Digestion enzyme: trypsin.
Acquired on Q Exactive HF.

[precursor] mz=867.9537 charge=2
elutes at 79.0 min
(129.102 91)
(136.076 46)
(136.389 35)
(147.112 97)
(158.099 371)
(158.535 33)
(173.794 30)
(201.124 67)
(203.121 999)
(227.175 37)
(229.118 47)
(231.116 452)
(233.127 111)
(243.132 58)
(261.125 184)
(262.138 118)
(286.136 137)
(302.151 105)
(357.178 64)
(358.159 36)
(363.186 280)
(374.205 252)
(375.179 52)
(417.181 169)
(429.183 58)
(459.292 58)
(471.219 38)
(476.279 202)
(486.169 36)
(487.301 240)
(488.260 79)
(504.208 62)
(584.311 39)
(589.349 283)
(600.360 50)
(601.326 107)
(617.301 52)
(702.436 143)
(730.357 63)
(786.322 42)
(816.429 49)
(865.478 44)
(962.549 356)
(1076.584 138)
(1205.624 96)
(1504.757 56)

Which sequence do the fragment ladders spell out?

At charge 2+, a precursor m/z of 867.9537 gives a neutral mass of 1733.893 Da.

The y series is read from the C-terminus and starts from water plus a proton (19.018):
y1 147.112: +128.094 = K
y2 262.138: +115.026 = D
y3 363.186: +101.048 = T
y4 476.279: +113.093 = L/I
y5 589.349: +113.070 = L/I
y6 702.436: +113.087 = L/I
y8 962.549: +260.113 = possibly L/I + M(+15.99), or P + Y (order not shown)
y9 1076.584: +114.035 = N
y10 1205.624: +129.040 = E
y? 1504.757: +299.133 = a gap (residues unknown)
End of the y ladder to MH+: 230.14 = a gap (residues unknown)

b ions read from the N-terminal end; the starting point is a proton (1.007):
b2 231.116: +230.109 = possibly E + T, or M + V (order not shown)
b3 302.151: +71.035 = A
b4 417.181: +115.030 = D

The complement of y 1205.624 lies 113.10 from b 417.181: L/I

Sequence with mass gaps: [230.109 Da]ADLEN[260.113 Da]LLLTDK. L stands for leucine or isoleucine, which have the same mass.

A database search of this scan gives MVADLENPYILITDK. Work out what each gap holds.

230.109: MV, 230.109 by calculation
260.113: PY, 260.116 by calculation
Its calculated mass is 1733.891 Da, and the precursor gives 1733.893.

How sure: very strong, 99%
Annotated peaks: {"y1": 147.112, "y2": 262.138, "y3": 363.186, "y4": 476.279, "y5": 589.349, "y6": 702.436, "y8": 962.549, "y9": 1076.584, "y10": 1205.624, "y13": 1504.757, "b2": 231.116, "b3": 302.151, "b4": 417.181, "y1-H2O": 129.102, "a2": 203.121, "int DL-CO": 201.124, "int IL": 227.175, "int DL": 229.118, "int LE": 243.132, "int VAD": 286.136, "int DLE": 358.159, "int PYI": 374.205, "int ENPY": 504.208, "imm(Y)": 136.076}